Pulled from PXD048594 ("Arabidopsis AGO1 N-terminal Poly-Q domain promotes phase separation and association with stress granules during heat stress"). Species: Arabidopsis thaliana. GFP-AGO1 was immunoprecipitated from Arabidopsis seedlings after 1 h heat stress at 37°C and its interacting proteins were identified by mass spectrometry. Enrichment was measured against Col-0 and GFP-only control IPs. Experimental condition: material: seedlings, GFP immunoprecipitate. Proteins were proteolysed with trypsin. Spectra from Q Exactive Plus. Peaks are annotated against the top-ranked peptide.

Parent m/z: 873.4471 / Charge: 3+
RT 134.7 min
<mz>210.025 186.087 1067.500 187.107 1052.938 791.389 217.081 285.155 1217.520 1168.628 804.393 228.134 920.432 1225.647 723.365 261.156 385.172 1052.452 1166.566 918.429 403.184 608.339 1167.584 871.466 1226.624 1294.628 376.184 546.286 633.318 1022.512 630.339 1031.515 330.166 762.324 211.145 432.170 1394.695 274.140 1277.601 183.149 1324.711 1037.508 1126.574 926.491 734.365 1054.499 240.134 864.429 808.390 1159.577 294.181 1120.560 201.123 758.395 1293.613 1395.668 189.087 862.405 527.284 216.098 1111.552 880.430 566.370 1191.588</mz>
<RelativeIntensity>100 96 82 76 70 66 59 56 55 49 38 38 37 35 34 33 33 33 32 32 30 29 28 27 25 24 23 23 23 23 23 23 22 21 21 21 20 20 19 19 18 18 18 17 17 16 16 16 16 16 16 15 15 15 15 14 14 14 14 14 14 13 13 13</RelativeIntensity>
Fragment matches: b2 (186.087), y10 (1067.500), y8 (791.389), b3 (285.155), y9 (920.432), b12 (1225.647), b7-H2O (723.365), y2 (261.156), y11 (1166.566), b6-H2O (608.339), y22(2+) (1167.584), y12 (1294.628), y3 (376.184), y5 (546.286), y6 (633.318), y12-NH3 (1277.601), b13 (1324.711), b11 (1126.574), y7 (734.365), b5 (527.284)
Candidate: GQVLEVDGEKAVVQVFEGTSGIDNK, probability 99%
Chemical formula: C113H184N30O41 | Precursor error: -1.5 ppm | Matched intensity: 38% | Bond coverage: 15 of 24 | Order taken from the database: G1-Q2, L4-E5, V6-A11, G21-I22, N24-K25